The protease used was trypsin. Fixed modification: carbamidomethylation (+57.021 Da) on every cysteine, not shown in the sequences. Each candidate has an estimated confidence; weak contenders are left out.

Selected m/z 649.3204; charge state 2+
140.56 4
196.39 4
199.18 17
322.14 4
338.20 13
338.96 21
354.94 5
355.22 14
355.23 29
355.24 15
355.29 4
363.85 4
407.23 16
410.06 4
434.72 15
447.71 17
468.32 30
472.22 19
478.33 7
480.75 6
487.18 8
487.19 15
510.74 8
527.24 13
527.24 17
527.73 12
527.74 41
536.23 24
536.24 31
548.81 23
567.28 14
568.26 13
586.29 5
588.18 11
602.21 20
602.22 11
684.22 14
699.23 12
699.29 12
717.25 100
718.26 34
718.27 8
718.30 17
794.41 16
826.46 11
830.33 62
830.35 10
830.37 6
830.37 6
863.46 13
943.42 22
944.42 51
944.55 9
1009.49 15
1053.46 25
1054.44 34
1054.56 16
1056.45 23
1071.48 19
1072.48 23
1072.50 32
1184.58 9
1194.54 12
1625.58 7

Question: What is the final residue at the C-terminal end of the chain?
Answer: Lysine [K].

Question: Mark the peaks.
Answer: 338.20: b3-NH3, 355.23: b3, 468.32: b4, 472.22: y7++, 487.19: y3, 527.24: y8-H2O++, 527.73: y8-NH3++, 536.24: y8++, 602.22: y4, 699.23: y5-H2O, 717.25: y5, 830.33: y6, 943.42: y7, 1053.46: y8-H2O, 1054.44: y8-NH3, 1071.48: y8, 1072.48: y8 iso1, 1184.58: y9

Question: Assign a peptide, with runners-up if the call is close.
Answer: IIQLLDDY(+79.97)PK 90%

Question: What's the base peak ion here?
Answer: m/z 717.25 is assigned as y5, that is, the last 5 residues (DDYPK), charge 1+.

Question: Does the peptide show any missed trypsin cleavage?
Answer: Missed sites: 0.

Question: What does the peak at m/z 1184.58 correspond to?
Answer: mz=1184.58; ion=y9; description=the last 9 residues (IQLLDDYPK), charge 1+

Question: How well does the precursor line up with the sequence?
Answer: The error is -8.0 ppm relative to the theoretical m/z of 649.3256.